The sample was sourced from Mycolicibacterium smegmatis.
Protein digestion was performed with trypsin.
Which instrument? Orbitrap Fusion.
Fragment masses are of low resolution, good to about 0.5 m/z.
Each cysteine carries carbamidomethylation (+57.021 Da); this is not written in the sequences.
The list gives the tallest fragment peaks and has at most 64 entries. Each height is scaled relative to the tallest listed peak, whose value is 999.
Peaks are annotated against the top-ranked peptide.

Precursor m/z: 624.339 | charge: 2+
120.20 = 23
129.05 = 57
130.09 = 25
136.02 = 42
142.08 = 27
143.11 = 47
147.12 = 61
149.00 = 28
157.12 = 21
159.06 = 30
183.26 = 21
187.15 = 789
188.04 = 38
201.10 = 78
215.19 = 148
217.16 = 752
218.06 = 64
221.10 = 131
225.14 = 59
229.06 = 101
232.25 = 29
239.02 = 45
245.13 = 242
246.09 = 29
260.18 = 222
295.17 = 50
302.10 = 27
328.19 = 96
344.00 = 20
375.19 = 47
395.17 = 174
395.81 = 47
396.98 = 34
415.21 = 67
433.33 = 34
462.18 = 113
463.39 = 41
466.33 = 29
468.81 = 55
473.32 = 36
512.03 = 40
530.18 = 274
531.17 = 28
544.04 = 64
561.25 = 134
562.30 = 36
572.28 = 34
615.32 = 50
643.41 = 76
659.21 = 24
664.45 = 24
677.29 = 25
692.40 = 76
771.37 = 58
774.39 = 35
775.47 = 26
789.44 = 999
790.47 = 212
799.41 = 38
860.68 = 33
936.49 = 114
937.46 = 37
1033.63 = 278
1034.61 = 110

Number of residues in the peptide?
11 residues long.

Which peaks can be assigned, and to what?
147.12 [y1+] | 260.18 [y2+] | 375.19 [y3+] | 462.18 [y4+] | 561.25 [y5+] | 692.40 [y6+] | 789.44 [y7+] | 395.17 [y7++] | 936.49 [y8+] | 468.81 [y8++] | 1033.63 [y9+] | 215.19 [b2+] | 129.05 [y1-H2O+] | 771.37 [y7-H2O+] | 187.15 [a2+] | 615.32 [precursor-H2O++] | 120.20 [Imm-F] | 562.30 [y5+ M+1] | 790.47 [y7+ M+1] | 937.46 [y8+ M+1] | 1034.61 [y9+ M+1]

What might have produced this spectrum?
TLPFPMVSDLK (confidence 99%)

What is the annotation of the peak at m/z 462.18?
The m/z 462.18 peak is y4+, meaning the last 4 residues (SDLK), charge 1+.

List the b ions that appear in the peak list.
b2.

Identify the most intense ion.
The peak at m/z 789.44 belongs to y7+, i.e. the last 7 residues (PMVSDLK), charge 1+.

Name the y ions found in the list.
y1, y2, y3, y4, y5, y6, y7, y8 and y9.